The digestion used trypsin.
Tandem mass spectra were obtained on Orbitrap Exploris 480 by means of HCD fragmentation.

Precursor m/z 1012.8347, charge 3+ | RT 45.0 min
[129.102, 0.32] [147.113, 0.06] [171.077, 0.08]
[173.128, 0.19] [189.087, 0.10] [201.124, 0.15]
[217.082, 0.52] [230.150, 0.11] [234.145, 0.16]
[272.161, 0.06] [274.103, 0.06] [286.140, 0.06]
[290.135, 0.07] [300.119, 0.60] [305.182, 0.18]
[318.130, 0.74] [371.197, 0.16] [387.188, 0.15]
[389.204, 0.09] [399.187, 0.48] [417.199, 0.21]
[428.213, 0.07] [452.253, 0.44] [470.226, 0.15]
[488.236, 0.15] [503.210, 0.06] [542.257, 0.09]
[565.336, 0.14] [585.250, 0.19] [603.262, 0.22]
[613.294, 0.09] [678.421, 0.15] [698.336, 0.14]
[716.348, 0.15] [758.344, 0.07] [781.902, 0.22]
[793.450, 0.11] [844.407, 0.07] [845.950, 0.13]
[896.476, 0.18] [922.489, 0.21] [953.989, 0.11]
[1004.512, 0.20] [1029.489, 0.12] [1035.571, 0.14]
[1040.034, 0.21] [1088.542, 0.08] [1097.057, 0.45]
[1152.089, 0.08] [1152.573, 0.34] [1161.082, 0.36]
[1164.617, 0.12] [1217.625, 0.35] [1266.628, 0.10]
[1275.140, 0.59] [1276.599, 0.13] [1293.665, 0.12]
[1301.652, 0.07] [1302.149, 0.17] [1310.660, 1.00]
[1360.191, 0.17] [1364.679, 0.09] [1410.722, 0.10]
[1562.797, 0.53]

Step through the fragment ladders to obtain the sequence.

Given a precursor m/z of 1012.8347 and a charge of 3+, the neutral mass equals 3035.482 Da.

y ladder, read from the C-terminal end, beginning with water plus a proton (19.018):
y1 147.113: +128.095 = K
y2 234.145: +87.032 = S
y3 305.182: +71.037 = A
y4 452.253: +147.071 = F
y5 565.336: +113.083 = L/I
y6 678.421: +113.085 = L/I
y7 793.450: +115.029 = D
y8 922.489: +129.039 = E
y9 1035.571: +113.082 = L/I
y10 1164.617: +129.046 = E
y11 1293.665: +129.048 = E
y? 1562.797: +269.132 = unidentified residues
Final y -> MH+: 1473.69 = unidentified residues

b series, read from the N-terminus, starting from a proton (1.007):
b2 217.082: +216.075 = a gap consistent with C + L/I, or D + T, or E + S
b3 318.130: +101.048 = T
b4 417.199: +99.069 = V
b5 488.236: +71.037 = A
b6 603.262: +115.026 = D
b7 716.348: +113.086 = L/I
b8 844.407: +128.059 = Q
b10 1029.489: +185.082 = a gap consistent with A + N, or G + Q

Joining the ladders at b 1029.489 and y 1562.797: 445.21 = unidentified residues

What the steps support is [216.075]TVADLQ[185.082][445.21][269.132]EELEDLLFASK; they leave the rest open. Each L may be isoleucine.

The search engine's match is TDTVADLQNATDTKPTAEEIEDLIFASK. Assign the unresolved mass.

TD accounts for the 216.075 gap (calc. 216.075).
NA accounts for the 185.082 gap (calc. 185.080).
TDTK accounts for the 445.21 gap (calc. 445.217).
PTA accounts for the 269.132 gap (calc. 269.138).
The whole peptide comes to 3035.482 Da, against 3035.482 measured.

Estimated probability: 99%
Matched peaks:
147.113	y1
234.145	y2
305.182	y3
452.253	y4
565.336	y5
678.421	y6
793.450	y7
922.489	y8
1035.571	y9
1164.617	y10
1293.665	y11
1562.797	y14
781.902	y14²⁺
845.950	y15²⁺
896.476	y16²⁺
953.989	y17²⁺
1004.512	y18²⁺
1040.034	y19²⁺
1097.057	y20²⁺
1161.082	y21²⁺
1217.625	y22²⁺
1275.140	y23²⁺
1310.660	y24²⁺
1360.191	y25²⁺
1410.722	y26²⁺
217.082	b2
318.130	b3
417.199	b4
488.236	b5
603.262	b6
716.348	b7
844.407	b8
1029.489	b10
129.102	y1-H2O
1088.542	y20-NH3²⁺
1152.573	y21-NH3²⁺
1266.628	y23-NH3²⁺
1301.652	y24-H2O²⁺
1302.149	y24-NH3²⁺
300.119	b3-H2O
399.187	b4-H2O
470.226	b5-H2O
585.250	b6-H2O
698.336	b7-H2O
189.087	a2
290.135	a3
389.204	a4
173.128	internal-TV-CO
201.124	internal-TV
230.150	internal-TK
272.161	internal-TVA
286.140	internal-VAD
387.188	internal-DTVA
428.213	internal-ADLQ